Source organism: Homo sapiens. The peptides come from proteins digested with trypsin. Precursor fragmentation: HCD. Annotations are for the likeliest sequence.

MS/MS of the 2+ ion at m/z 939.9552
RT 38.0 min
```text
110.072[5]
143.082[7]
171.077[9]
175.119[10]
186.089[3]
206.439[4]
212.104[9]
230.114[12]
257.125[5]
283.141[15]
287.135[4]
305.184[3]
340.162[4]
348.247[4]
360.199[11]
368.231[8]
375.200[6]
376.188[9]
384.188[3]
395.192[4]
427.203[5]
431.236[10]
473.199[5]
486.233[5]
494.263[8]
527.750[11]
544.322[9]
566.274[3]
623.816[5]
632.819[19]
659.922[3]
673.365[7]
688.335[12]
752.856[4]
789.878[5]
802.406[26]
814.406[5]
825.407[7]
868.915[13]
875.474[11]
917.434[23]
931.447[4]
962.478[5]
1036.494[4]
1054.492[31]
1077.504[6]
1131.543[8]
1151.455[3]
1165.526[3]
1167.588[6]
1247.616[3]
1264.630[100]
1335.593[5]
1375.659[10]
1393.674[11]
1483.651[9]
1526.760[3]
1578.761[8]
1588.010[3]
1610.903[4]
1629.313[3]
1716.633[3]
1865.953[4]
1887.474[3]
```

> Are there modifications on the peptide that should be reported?
Yes. Present: deamidation on N11.

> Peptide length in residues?
Number of residues: 19.

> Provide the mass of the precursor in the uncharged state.
In daltons, 1877.896, from (m/z − 1.00728) × 2.

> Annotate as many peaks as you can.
[(1264.630, "y12+"), (1054.492, "y10+"), (802.406, "y8+"), (917.434, "y9+"), (632.819, "y12++"), (283.141, "b4-H2O+"), (868.915, "y17++"), (230.114, "b3+"), (688.335, "y13-H2O++"), (527.750, "y10++"), (360.199, "y4+"), (1393.674, "y13+"), (175.119, "y1+"), (1375.659, "y13-H2O+"), (431.236, "y5+"), (212.104, "b3-H2O+"), (544.322, "y6+"), (1578.761, "y15+"), (673.365, "y7+"), (143.082, "b2+"), (825.407, "b9+"), (1167.588, "y11+"), (1077.504, "b11+"), (257.125, "AGQ internal"), (962.478, "b10+"), (789.878, "y15++"), (486.233, "b6+"), (110.072, "H immonium"), (1335.593, "b13+"), (623.816, "y12-H2O++"), (752.856, "y14-NH3++"), (340.162, "b5-H2O+"), (1036.494, "y10-H2O+"), (931.447, "prec-NH3++"), (287.135, "ASAG internal"), (1247.616, "y12-NH3+"), (186.089, "GQ internal")]

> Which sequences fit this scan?
1) AASAGQEPLHN[Deamidated]EELAGAGR: 0.99

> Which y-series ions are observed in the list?
y1, y4, y5, y6, y7, y8, y9, y10, y11, y12, y13, y15 and y17.